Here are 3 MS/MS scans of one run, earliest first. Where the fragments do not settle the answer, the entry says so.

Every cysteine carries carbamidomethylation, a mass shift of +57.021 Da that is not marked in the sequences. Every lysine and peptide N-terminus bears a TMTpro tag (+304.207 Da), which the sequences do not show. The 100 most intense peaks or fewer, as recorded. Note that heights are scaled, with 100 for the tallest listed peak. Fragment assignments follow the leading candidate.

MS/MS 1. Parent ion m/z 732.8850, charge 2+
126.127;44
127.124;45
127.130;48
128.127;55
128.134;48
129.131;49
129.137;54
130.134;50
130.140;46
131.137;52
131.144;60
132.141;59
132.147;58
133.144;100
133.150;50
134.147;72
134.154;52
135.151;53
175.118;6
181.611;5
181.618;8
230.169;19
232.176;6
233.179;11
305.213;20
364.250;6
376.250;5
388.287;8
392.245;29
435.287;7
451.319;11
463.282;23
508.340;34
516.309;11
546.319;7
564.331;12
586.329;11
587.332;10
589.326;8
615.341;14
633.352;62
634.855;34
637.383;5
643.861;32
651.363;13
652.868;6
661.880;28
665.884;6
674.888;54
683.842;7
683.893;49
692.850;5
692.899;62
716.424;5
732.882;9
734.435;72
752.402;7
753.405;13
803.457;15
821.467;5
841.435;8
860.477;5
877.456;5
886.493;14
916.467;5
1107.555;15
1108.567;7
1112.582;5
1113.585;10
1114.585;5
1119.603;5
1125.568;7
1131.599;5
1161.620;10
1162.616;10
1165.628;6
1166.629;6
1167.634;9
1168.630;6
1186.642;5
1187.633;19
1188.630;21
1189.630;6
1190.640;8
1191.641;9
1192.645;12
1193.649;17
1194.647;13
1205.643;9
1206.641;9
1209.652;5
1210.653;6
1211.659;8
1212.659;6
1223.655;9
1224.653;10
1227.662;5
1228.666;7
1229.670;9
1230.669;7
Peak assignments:
451.32: y1 +K
508.34: y2 +G
637.38: y3 +E
392.25: b1 +S
463.28: b2 +A
564.33: b3 +T
716.42: y4-H2O
803.46: y5-H3PO4
546.32: b3-H2O
633.35: b4-H3PO4
916.47: b7-H3PO4
364.25: a1
435.29: a2
683.89: parent-H3PO4++
732.88: parent++
305.21: tag ion
126.13: reporter
127.12: reporter
127.13: reporter
128.13: reporter
128.13: reporter
129.13: reporter
129.14: reporter
130.13: reporter
130.14: reporter
131.14: reporter
131.14: reporter
132.14: reporter
132.15: reporter
133.14: reporter
133.15: reporter
134.15: reporter
134.15: reporter
135.15: reporter
Best hit: SATS(+79.97)PEGK - 98%
Theoretical neutral mass: 1463.7518 Da | Protein: Elongation factor 2 (EEF2, P13639)

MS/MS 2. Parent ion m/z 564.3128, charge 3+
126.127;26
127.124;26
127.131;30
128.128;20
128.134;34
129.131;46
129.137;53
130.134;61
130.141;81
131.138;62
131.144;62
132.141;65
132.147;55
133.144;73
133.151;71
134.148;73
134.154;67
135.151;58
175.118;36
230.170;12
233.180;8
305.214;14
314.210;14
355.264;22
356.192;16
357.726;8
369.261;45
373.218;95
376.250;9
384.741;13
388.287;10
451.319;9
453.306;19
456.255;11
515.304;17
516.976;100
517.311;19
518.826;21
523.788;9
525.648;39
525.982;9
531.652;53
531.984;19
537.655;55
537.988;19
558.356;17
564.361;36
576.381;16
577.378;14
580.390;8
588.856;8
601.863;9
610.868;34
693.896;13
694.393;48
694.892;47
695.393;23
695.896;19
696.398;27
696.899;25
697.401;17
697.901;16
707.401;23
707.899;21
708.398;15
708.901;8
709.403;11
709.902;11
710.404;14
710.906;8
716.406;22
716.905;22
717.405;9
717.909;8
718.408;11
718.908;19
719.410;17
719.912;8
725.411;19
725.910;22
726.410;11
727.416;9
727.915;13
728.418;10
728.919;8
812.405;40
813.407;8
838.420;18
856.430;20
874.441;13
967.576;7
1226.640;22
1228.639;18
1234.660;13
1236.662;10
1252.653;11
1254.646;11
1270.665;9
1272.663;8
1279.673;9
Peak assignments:
175.12: y1 +R
373.22: y3 +PT
369.26: b1++ +K
453.31: b3++ +PA
518.83: b4++ +M
356.19: y3-NH3
456.26: y4-H3PO4
856.43: y8-H3PO4
610.87: b6-H3PO4++
531.65: parent-H3PO4+++
305.21: tag ion
126.13: reporter
127.12: reporter
127.13: reporter
128.13: reporter
128.13: reporter
129.13: reporter
129.14: reporter
130.13: reporter
130.14: reporter
131.14: reporter
131.14: reporter
132.14: reporter
132.15: reporter
133.14: reporter
133.15: reporter
134.15: reporter
134.15: reporter
135.15: reporter
531.98: parent-H3PO4+++ isotope
Best hit: KPAMTT(+79.97)PTR - 95%; or KPAMT(+79.97)TPTR - 5%
The site of the modification is ambiguous.
Theoretical neutral mass: 1689.9134 Da | Protein: Protein SCAF11 (SCAF11, Q99590)

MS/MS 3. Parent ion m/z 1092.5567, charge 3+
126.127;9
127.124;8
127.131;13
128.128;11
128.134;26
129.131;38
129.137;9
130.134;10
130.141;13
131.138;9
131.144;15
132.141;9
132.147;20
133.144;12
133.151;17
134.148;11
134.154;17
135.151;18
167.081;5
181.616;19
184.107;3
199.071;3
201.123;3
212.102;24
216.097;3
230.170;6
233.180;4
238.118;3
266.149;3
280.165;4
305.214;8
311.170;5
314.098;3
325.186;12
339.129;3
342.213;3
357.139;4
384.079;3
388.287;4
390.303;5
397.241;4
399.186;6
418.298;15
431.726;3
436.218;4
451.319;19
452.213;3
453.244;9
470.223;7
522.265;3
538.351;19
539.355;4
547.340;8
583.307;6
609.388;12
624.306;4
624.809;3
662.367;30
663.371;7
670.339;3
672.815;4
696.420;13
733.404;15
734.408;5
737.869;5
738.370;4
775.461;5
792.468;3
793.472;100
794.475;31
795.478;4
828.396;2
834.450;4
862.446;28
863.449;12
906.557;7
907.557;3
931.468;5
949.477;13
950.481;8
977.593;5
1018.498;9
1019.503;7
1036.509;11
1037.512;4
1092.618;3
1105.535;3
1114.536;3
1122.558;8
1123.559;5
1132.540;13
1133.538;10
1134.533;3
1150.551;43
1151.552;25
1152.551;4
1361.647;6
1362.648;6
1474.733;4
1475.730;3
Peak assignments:
451.32: y1 +K
538.35: y2 +S
609.39: y3 +A
696.42: y4 +S
793.47: y5 +P
397.24: y5++
906.56: y6 +L
977.59: y7 +A
418.30: b1 +L
547.34: b2 +E
662.37: b3 +D
733.40: b4 +A
862.45: b5 +E
949.48: b6 +S
1036.51: b7 +S
1150.55: b8 +N
1361.65: b10 +PN
1474.73: b11 +L
775.46: y5-H2O
931.47: b6-H2O
1018.50: b7-H2O
1132.54: b8-H2O
390.30: a1
834.45: a5
1122.56: a8
184.11: int(NP-CO)
201.12: int(SL)
212.10: int(NP)
216.10: int(QS)
325.19: int(PNL)
384.08: int(S(+79.97)TD)
453.24: int(PNLQ)
305.21: tag ion
126.13: reporter
127.12: reporter
127.13: reporter
128.13: reporter
128.13: reporter
129.13: reporter
129.14: reporter
130.13: reporter
130.14: reporter
131.14: reporter
131.14: reporter
132.14: reporter
132.15: reporter
133.14: reporter
133.15: reporter
134.15: reporter
134.15: reporter
135.15: reporter
539.36: y2 isotope
663.37: b3 isotope
734.41: b4 isotope
794.48: y5 isotope
795.48: y5 2nd isotope
863.45: b5 isotope
907.56: y6 isotope
950.48: b6 isotope
1019.50: b7-H2O isotope
1037.51: b7 isotope
1123.56: a8 isotope
1133.54: b8-H2O isotope
1134.53: b8-H2O 2nd isotope
1151.55: b8 isotope
1152.55: b8 2nd isotope
1362.65: b10 isotope
1475.73: b11 isotope
Best hit: LEDAESSNPNLQSLLS(+79.97)TDALPSASK - 60%; or LEDAESSNPNLQSLLST(+79.97)DALPSASK - 30%; or LEDAESSNPNLQS(+79.97)LLSTDALPSASK - 10%
The site of the modification is ambiguous.
Protein: Histone chaperone ASF1A (ASF1A, Q9Y294)

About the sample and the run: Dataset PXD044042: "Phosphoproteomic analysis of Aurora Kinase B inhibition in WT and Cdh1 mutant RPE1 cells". The sample was prepared from Homo sapiens. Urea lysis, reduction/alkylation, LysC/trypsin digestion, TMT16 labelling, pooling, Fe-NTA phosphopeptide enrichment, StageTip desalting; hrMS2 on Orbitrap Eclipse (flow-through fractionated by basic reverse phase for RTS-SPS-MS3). Protease for the digest: trypsin. Mass spectrometer Orbitrap Eclipse, fragmentation HCD.